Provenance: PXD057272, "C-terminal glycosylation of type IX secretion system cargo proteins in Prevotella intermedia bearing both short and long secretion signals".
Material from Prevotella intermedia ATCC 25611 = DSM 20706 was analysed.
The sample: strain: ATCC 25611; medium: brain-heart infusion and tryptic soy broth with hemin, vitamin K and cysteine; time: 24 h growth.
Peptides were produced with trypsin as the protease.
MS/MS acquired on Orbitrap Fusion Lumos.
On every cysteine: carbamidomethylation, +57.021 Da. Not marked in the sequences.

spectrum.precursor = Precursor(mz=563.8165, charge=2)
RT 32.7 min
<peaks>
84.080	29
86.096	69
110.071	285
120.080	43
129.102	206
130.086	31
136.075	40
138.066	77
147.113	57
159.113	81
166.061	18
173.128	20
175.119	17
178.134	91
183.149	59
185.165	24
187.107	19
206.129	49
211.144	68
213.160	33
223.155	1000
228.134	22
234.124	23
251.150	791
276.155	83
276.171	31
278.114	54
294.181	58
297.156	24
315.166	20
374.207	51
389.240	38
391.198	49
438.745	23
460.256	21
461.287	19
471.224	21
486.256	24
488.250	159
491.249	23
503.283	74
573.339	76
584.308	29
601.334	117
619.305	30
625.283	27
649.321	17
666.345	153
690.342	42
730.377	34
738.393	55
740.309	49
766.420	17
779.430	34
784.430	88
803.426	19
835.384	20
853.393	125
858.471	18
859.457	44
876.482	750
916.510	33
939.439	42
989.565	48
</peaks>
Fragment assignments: nothing assigned
Peptide: unassigned
Observed mass: 1125.618 Da